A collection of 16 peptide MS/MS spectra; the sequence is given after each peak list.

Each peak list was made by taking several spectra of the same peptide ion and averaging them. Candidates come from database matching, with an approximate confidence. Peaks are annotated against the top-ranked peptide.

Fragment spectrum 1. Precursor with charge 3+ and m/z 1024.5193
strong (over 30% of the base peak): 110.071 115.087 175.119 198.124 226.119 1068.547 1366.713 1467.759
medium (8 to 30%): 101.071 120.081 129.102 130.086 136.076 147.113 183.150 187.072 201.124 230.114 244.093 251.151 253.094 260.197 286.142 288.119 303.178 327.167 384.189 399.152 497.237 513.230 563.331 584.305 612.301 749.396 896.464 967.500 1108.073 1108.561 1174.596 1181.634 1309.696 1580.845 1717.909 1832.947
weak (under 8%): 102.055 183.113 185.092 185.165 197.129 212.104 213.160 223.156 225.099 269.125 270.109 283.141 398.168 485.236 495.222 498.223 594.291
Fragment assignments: 175.119 (y(1) +R), 303.178 (y(2) +Q), 563.331 (y(4) +FI), 749.396 (y(6) +GE), 896.464 (y(7) +F), 967.500 (y(8) +A), 1068.547 (y(9) +T), 1181.634 (y(10) +L), 1309.696 (y(11) +Q), 1366.713 (y(12) +G), 1467.759 (y(13) +T), 1580.845 (y(14) +L), 1717.909 (y(15) +H), 1832.947 (y(16) +D), 226.119 (b(2) +PQ), 327.167 (b(3) +T), 384.189 (b(4) +G), 513.230 (b(5) +E), 612.301 (b(6) +V), 495.222 (b(5)-H2O), 594.291 (b(6)-H2O), 198.124 (a(2)), 485.236 (a(5)), 584.305 (a(6)), 185.165 (int VI-CO), 187.072 (int GE), 212.104 (int QT-H2O), 213.160 (int VI), 223.156 (int HL-CO), 225.099 (int DH-CO), 230.114 (int QT), 244.093 (int DQ), 251.151 (int HL), 253.094 (int DH), 270.109 (int TGE-H2O), 286.142 (int GEV), 288.119 (int TGE), 101.071 (imm(Q)), 102.055 (imm(E)), 110.071 (imm(H)), 120.081 (imm(F))
Rank 1: PQTGEVIDQGTLDHLTGQLTAFGEFIQR
Reliability: secure, 99%

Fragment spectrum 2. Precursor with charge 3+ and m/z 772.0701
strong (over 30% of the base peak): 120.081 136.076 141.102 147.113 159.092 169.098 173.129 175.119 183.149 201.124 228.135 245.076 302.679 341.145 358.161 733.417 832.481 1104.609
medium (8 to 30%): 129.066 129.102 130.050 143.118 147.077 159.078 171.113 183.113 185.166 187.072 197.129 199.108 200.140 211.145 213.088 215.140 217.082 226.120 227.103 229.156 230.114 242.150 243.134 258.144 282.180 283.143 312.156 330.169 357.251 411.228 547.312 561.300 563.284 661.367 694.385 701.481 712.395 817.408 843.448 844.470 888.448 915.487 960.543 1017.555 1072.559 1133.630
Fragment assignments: 147.113 (y(1) +K), 547.312 (y(5)), 733.417 (y(7) +SV), 832.481 (y(8) +V), 960.543 (y(9) +Q), 1017.555 (y(10) +G), 341.145 (b(3) +Q(-17.03)QT), 129.102 (y(1)-H2O), 200.140 (y(2)-H2O), 201.124 (y(2)-NH3)
Rank 1: Q(-17.03)QTILQM(+15.99)VIDQGQVSVTDLAK
Reliability: probable, 90%

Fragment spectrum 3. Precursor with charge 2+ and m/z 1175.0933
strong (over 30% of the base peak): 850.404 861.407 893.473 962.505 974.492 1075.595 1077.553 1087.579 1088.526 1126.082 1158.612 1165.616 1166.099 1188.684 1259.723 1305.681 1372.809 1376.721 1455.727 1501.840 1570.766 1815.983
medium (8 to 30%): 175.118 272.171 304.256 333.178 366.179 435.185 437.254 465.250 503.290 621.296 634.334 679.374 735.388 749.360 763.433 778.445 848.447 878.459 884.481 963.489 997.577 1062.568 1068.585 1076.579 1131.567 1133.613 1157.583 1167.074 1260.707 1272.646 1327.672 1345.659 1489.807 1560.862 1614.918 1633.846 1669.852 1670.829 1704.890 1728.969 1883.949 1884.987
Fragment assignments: 175.118 (y(1) +R), 621.296 (y(6)), 749.360 (y(7) +Q), 850.404 (y(8) +T), 963.489 (y(9) +L), 1076.579 (y(10) +L), 1327.672 (y(13) +GGH), 1455.727 (y(14) +Q), 1570.766 (y(15) +D), 1669.852 (y(16) +V), 1883.949 (y(18) +TL), 1815.983 (b(18)), 1166.099 (precursor-H2O++), 1670.829 (y(16) isotope)
Rank 1: PPGN(+0.98)VTLVDQGGHLLTQSNTSGR
Reliability: probable, 90%
Alternatives: PPGNVTLVDQ(+0.98)GGHLLTQSNTSGR - outside chance, 5%
The fragments leave the site open.

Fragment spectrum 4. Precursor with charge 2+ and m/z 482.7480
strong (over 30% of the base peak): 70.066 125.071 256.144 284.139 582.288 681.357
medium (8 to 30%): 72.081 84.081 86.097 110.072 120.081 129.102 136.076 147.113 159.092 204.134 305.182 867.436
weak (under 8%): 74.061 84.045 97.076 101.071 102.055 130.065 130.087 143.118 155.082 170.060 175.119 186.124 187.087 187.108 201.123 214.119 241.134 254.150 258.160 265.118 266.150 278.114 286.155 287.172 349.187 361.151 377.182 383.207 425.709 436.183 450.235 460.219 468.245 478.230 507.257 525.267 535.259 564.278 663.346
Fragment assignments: 147.113 (y(1) +K), 204.134 (y(2) +G), 305.182 (y(3) +T), 468.245 (y(4) +Y), 525.267 (y(5) +G), 582.288 (y(6) +G), 681.357 (y(7) +V), 867.436 (y(8) +W), 284.139 (b(2) +PW), 383.207 (b(3) +V), 129.102 (y(1)-H2O), 130.087 (y(1)-NH3), 186.124 (y(2)-H2O), 187.108 (y(2)-NH3), 287.172 (y(3)-H2O), 450.235 (y(4)-H2O), 507.257 (y(5)-H2O), 564.278 (y(6)-H2O), 663.346 (y(7)-H2O), 425.709 (y(8)-NH3++), 256.144 (a(2)), 214.119 (int VGG), 258.160 (int WV-CO), 265.118 (int YT), 278.114 (int GGY), 286.155 (int WV), 377.182 (int VGGY), 70.066 (imm(P)), 72.081 (imm(V)), 74.061 (imm(T)), 84.081 (imm(K-NH3)), 136.076 (imm(Y)), 159.092 (imm(W))
Rank 1: PWVGGYTGK
Reliability: secure, 99%

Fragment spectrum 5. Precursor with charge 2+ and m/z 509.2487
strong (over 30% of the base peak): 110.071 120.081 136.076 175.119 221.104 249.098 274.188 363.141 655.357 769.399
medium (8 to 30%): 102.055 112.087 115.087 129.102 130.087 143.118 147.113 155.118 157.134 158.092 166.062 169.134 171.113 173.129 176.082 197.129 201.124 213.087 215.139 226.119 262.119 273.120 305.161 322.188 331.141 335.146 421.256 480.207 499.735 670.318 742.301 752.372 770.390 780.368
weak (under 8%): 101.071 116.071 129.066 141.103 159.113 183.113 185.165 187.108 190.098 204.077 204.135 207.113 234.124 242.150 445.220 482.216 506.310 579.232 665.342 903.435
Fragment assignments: 175.119 (y(1) +R), 322.188 (y(2) +F), 421.256 (y(3) +V), 655.357 (y(5) +FS), 769.399 (y(6) +N), 249.098 (b(2) +Q(-17.03)H), 363.141 (b(3) +N), 158.092 (y(1)-NH3), 305.161 (y(2)-NH3), 752.372 (y(6)-NH3), 445.220 (y(7)-NH3++), 579.232 (b(5)-H2O), 221.104 (a(2)), 335.146 (a(3)), 159.113 (int SV-CO), 187.108 (int SV), 234.124 (int NF-CO), 262.119 (int NF), 110.071 (imm(H)), 112.087 (imm(R-NH3)), 120.081 (imm(F)), 770.390 (y(6) isotope)
Rank 1: Q(-17.03)HNFSVFR
Reliability: secure, 99%

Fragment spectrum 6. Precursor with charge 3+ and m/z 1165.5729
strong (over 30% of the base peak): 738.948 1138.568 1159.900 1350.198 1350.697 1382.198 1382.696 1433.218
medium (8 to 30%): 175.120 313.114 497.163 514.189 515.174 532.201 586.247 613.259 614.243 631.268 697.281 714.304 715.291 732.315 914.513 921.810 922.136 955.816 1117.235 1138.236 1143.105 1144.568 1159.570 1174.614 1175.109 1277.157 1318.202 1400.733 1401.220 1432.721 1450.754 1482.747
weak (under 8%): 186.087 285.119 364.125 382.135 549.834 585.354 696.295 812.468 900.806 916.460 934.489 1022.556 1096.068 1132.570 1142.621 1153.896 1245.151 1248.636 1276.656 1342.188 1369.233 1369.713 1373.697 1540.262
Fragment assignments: 175.120 (y(1) +R), 549.834 (y(9)++), 585.354 (y(10)++ +A), 738.948 (y(13)++ +PPL), 812.468 (y(14)++ +M(+15.99)), 1174.614 (y(21)++), 1276.656 (y(23)++ +GF), 1382.198 (y(25)++ +PN), 1432.721 (y(26)++ +T), 186.087 (b(2) +QG), 532.201 (b(6)), 631.268 (b(7) +V), 732.315 (b(8) +T), 1142.621 (y(21)-CH4SO++), 1350.198 (y(25)-CH4SO++), 1373.697 (y(25)-NH3++), 1400.733 (y(26)-CH4SO++), 313.114 (b(4)-NH3), 514.189 (b(6)-H2O), 515.174 (b(6)-NH3), 613.259 (b(7)-H2O), 614.243 (b(7)-NH3), 714.304 (b(8)-H2O), 715.291 (b(8)-NH3), 1159.570 (precursor-H2O+++), 1159.900 (precursor-NH3+++), 1143.105 (y(21)-CH4SO++ isotope), 1175.109 (y(21)++ isotope), 1277.157 (y(23)++ isotope), 1350.697 (y(25)-CH4SO++ isotope), 1382.696 (y(25)++ isotope), 1401.220 (y(26)-CH4SO++ isotope), 1433.218 (y(26)++ isotope)
Rank 1: QGGSSDVTPNGFSAM(+15.99)NTGFM(+15.99)PPLAAIERIEVIR
Reliability: probable, 90%

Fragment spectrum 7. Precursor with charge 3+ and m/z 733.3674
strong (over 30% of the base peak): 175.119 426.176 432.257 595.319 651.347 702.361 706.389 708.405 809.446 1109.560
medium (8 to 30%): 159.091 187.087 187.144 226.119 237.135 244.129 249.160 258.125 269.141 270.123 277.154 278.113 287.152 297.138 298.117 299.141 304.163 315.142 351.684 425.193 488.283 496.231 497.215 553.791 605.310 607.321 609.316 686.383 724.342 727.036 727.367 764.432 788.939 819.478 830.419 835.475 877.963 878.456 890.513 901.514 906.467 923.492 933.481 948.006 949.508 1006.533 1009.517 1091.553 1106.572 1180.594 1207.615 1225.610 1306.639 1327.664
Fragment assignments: 175.119 (y(1) +R), 432.257 (y(4) +GSI), 595.319 (y(5) +Y), 708.405 (y(6) +I), 809.446 (y(7) +T), 878.456 (y(16)++), 315.142 (b(2) +QW), 906.467 (y(8)-H2O), 933.481 (y(17)-H2O++), 297.138 (b(2)-H2O), 298.117 (b(2)-NH3), 425.193 (b(3)-H2O), 426.176 (b(3)-NH3), 496.231 (b(4)-H2O), 497.215 (b(4)-NH3), 609.316 (b(5)-H2O), 724.342 (b(6)-H2O), 287.152 (a(2)), 727.367 (precursor-H2O+++), 244.129 (int DK), 249.160 (int IY-CO), 277.154 (int IY), 159.091 (imm(W))
Rank 1: QWQAIDKFAGEN(+0.98)TIYGSIR
Reliability: probable, 90%

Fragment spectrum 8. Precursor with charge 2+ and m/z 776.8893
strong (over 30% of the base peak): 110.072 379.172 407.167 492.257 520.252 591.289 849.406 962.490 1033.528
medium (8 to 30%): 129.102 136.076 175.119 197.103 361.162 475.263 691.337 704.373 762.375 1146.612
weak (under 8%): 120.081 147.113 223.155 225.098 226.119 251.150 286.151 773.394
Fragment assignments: 175.119 (y(1) +R), 475.263 (y(4) +TAQ), 691.337 (y(6) +SE), 762.375 (y(7) +A), 849.406 (y(8) +S), 962.490 (y(9) +L), 1033.528 (y(10) +A), 1146.612 (y(11) +L), 407.167 (b(4)), 520.252 (b(5) +L), 591.289 (b(6) +A), 704.373 (b(7) +L), 286.151 (y(2)-NH3), 773.394 (b(8)-H2O), 379.172 (a(4)), 492.257 (a(5)), 197.103 (int SH-CO), 223.155 (int HL-CO), 225.098 (int SH), 251.150 (int HL), 110.072 (imm(H))
Rank 1: Q(-17.03)ASHLALSASETAQR
Reliability: secure, 99%

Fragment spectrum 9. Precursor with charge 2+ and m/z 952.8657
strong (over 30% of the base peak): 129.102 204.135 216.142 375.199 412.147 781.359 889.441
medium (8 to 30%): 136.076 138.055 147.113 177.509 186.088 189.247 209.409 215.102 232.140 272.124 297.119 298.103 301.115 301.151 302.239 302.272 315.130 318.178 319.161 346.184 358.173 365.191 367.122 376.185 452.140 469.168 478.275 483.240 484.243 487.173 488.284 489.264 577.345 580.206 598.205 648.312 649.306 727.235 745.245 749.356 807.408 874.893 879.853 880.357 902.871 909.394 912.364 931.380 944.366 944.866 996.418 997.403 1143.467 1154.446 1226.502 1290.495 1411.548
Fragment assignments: 147.113 (y(1) +K), 204.135 (y(2) +G), 318.178 (y(3) +N), 375.199 (y(4) +G), 488.284 (y(5) +L), 648.312 (y(6) +C(+57.02)), 749.356 (y(7) +T), 909.394 (y(8) +C(+57.02)), 996.418 (y(9) +S), 1143.467 (y(10) +M(+15.99)), 1290.495 (y(11) +M(+15.99)), 186.088 (b(2) +QG), 315.130 (b(3) +E), 487.173 (b(5) +N(+0.98)G), 129.102 (y(1)-H2O), 301.151 (y(3)-NH3), 358.173 (y(4)-NH3), 1226.502 (y(11)-CH4SO), 297.119 (b(3)-H2O), 298.103 (b(3)-NH3), 412.147 (b(4)-H2O), 469.168 (b(5)-H2O), 598.205 (b(6)-NH3), 745.245 (b(7)-NH3), 944.366 (precursor-NH3++), 301.115 (int N(+0.98)GQ), 649.306 (y(6) isotope), 944.866 (precursor-NH3++ isotope)
Rank 1: QGEN(+0.98)GQM(+15.99)M(+15.99)SC(+57.02)TC(+57.02)LGNGK
Reliability: secure, 99%

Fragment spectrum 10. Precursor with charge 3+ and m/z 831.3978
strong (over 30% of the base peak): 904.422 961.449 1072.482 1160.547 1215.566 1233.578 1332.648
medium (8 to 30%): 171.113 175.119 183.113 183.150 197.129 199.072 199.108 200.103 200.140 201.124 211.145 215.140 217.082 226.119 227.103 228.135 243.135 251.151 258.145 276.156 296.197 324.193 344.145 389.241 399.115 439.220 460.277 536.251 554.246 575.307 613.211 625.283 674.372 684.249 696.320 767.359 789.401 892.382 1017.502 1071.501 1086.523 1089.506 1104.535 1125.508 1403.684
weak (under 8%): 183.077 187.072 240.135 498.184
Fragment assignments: 276.156 (y(2) +EK), 389.241 (y(3) +I), 460.277 (y(4) +A), 575.307 (y(5) +D), 674.372 (y(6) +V), 789.401 (y(7) +D), 961.449 (y(9) +GD), 1089.506 (y(10) +Q), 1160.547 (y(11) +A), 324.193 (b(3) +Q(-17.03)VI), 439.220 (b(4) +D), 554.246 (b(5) +D), 625.283 (b(6) +A), 696.320 (b(7) +A), 767.359 (b(8) +A), 904.422 (b(9) +H), 1017.502 (b(10) +L), 1104.535 (b(11) +S), 1233.578 (b(12) +E), 1332.648 (b(13) +V), 1403.684 (b(14) +A), 258.145 (y(2)-H2O), 1071.501 (y(10)-H2O), 1072.482 (y(10)-NH3), 1086.523 (b(11)-H2O), 1215.566 (b(12)-H2O), 183.113 (a(2)), 296.197 (a(3)), 171.113 (int VA), 187.072 (int DA), 199.072 (int SE-H2O), 200.103 (int AQ), 201.124 (int LS), 215.140 (int IE-CO), 217.082 (int SE), 243.135 (int IE), 251.151 (int HL), 344.145 (int IDD)
Rank 1: Q(-17.03)VIDDAAAHLSEVAQGDDVDAIEK
Reliability: secure, 99%

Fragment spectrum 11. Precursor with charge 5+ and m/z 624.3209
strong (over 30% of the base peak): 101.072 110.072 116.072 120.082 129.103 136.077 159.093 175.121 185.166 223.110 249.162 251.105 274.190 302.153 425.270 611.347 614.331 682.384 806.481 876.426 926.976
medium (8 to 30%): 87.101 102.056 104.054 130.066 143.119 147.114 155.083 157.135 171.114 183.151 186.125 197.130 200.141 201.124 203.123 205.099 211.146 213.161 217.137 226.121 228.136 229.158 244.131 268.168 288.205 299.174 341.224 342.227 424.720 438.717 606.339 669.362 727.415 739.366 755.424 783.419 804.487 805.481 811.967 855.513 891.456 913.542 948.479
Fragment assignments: 175.121 (y(1) +R), 288.205 (y(2) +L), 425.270 (y(3) +H), 611.347 (y(4) +W), 682.384 (y(5) +A), 669.362 (y(11)++), 783.419 (y(13)++ +LD), 891.456 (y(15)++ +TD), 926.976 (y(16)++ +A), 739.366 (b(7)), 876.426 (b(8) +H), 438.717 (b(8)++), 197.130 (a(2)), 268.168 (a(3)), 102.056 (imm(E)), 110.072 (imm(H)), 136.077 (imm(Y)), 159.093 (imm(W))
Rank 1: Q(-17.03)LAEKADHIYLATDLDREGEAIAWHLR
Reliability: probable, 90%

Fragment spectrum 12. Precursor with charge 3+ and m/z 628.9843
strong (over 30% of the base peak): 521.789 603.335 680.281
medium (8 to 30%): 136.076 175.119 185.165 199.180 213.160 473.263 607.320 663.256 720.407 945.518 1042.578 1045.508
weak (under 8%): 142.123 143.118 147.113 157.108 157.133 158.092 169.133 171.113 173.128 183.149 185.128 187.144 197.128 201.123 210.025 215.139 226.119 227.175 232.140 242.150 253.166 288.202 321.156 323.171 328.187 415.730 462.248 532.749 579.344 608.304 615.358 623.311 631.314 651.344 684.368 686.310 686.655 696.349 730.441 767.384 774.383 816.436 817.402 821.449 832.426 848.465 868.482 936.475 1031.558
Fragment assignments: 175.119 (y(1) +R), 651.344 (y(5)), 821.449 (y(7) +GI), 936.475 (y(8) +D), 603.335 (y(10)++ +IR), 680.281 (b(5)), 532.749 (b(8)++ +IRD), 774.383 (b(13)++), 157.108 (y(1)-H2O), 158.092 (y(1)-NH3), 321.156 (y(2)-NH3), 663.256 (b(5)-NH3), 623.311 (precursor-NH3+++), 143.118 (int GI-CO), 157.133 (int AL-CO), 171.113 (int GI), 185.128 (int AL), 136.076 (imm(Y))
Rank 1: RC(+57.02)FTDIRDGIEALYR
Reliability: probable, 90%

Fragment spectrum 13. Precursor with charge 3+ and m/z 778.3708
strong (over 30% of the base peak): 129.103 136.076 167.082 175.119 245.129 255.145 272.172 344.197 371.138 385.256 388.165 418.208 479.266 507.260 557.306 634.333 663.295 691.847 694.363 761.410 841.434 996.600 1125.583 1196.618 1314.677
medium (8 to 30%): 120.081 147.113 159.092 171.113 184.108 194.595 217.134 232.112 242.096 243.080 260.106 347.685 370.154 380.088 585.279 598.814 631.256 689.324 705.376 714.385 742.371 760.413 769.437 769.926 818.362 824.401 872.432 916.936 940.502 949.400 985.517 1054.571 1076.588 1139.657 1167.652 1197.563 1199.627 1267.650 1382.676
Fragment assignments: 175.119 (y(1) +R), 272.172 (y(2) +P), 385.256 (y(3) +I), 557.306 (y(5) +GD), 694.363 (y(6) +H), 347.685 (y(6)++), 841.434 (y(7) +F), 940.502 (y(8) +V), 1125.583 (y(10) +GQ), 1196.618 (y(11) +A), 598.814 (y(11)++), 1267.650 (y(12) +A), 634.333 (y(12)++), 1382.676 (y(13) +N(+0.98)), 691.847 (y(13)++), 742.371 (y(14)++ +T), 916.936 (y(17)++ +GEY), 260.106 (b(2) +QM), 388.165 (b(3) +Q), 255.145 (y(2)-NH3), 824.401 (y(7)-NH3), 242.096 (b(2)-H2O), 243.080 (b(2)-NH3), 370.154 (b(3)-H2O), 371.138 (b(3)-NH3), 232.112 (a(2)), 171.113 (int IG), 120.081 (imm(F)), 136.076 (imm(Y))
Rank 1: QMQIGEYTN(+0.98)AAGQVFHGDIPR
Reliability: secure, 99%

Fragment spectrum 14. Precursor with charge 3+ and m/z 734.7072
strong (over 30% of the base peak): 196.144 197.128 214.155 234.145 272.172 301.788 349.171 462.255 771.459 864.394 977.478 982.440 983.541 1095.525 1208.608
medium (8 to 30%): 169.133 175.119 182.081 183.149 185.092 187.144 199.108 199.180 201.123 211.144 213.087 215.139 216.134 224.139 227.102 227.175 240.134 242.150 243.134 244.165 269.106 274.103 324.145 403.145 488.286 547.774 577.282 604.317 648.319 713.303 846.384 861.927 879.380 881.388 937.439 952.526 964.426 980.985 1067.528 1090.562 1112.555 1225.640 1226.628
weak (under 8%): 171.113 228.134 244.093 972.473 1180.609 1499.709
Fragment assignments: 234.145 (y(2) +SK), 349.171 (y(3) +D), 462.255 (y(4) +I), 577.282 (y(5) +D), 648.319 (y(6) +A), 864.394 (y(8) +ES), 977.478 (y(9) +L), 1090.562 (y(10) +L), 980.985 (y(18)++), 242.150 (b(2) +QL), 1112.555 (b(10)), 1225.640 (b(11) +L), 216.134 (y(2)-H2O), 846.384 (y(8)-H2O), 972.473 (y(18)-NH3++), 224.139 (b(2)-H2O), 713.303 (b(6)-NH3), 881.388 (b(8)-NH3), 982.440 (b(9)-NH3), 1095.525 (b(10)-NH3), 547.774 (b(10)-H2O++), 1208.608 (b(11)-NH3), 604.317 (b(11)-H2O++), 861.927 (b(16)-H2O++), 214.155 (a(2)), 187.144 (int TL-CO), 197.128 (int TL-H2O), 199.180 (int LL-CO), 215.139 (int TL), 227.175 (int LL), 243.134 (int LE), 274.103 (int SAD), 403.145 (int ESAD), 1226.628 (b(11) isotope)
Rank 1: QLC(+57.02)GDRPATLLLESADIDSK
Reliability: probable, 90%

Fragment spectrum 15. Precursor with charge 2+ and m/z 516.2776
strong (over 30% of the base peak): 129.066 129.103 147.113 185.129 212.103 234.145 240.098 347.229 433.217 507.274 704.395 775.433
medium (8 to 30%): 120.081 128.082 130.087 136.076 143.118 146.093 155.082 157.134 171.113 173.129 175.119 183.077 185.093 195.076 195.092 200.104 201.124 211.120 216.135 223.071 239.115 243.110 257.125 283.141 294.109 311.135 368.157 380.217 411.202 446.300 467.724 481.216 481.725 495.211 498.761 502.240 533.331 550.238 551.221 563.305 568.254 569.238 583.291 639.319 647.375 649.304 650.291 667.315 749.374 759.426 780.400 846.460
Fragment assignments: 147.113 (y(1) +K), 234.145 (y(2) +S), 347.229 (y(3) +L), 446.300 (y(4) +V), 533.331 (y(5) +S), 647.375 (y(6) +N), 704.395 (y(7) +G), 775.433 (y(8) +A), 257.125 (b(2) +QQ), 129.103 (y(1)-H2O), 130.087 (y(1)-NH3), 216.135 (y(2)-H2O), 239.115 (b(2)-H2O), 240.098 (b(2)-NH3), 311.135 (b(3)-NH3), 368.157 (b(4)-NH3), 481.216 (b(5)-H2O), 568.254 (b(6)-H2O), 569.238 (b(6)-NH3), 667.315 (b(7)-H2O), 780.400 (b(8)-H2O), 507.274 (precursor-H2O++), 129.066 (int AG), 173.129 (int LS-CO), 200.104 (int QA), 201.124 (int LS), 243.110 (int AGN)
Rank 1: QQAGNSVLSK
Reliability: secure, 99%

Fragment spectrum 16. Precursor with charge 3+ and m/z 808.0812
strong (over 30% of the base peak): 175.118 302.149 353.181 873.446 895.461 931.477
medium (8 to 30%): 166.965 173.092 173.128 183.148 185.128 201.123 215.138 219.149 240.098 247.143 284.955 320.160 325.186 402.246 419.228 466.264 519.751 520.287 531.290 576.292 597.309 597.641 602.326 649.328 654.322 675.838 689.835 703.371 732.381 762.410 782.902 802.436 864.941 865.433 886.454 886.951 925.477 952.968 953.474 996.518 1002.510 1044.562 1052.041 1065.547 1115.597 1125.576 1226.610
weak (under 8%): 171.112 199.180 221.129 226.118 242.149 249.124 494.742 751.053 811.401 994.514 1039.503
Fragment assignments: 175.118 (y(1) +R), 520.287 (y(4) +PTF), 649.328 (y(5) +E), 762.410 (y(6) +I), 925.477 (y(7) +Y), 996.518 (y(8) +A), 1226.610 (y(10) +TE), 240.098 (b(2) +Q(-17.03)Q), 353.181 (b(3) +I), 466.264 (b(4) +L), 895.461 (b(8)-NH3), 325.186 (a(3))
Rank 1: Q(-17.03)QILADLFGQVTEAYIEPTFR
Reliability: secure, 99%

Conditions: Sample origin: Escherichia coli. Peptides were fragmented with HCD.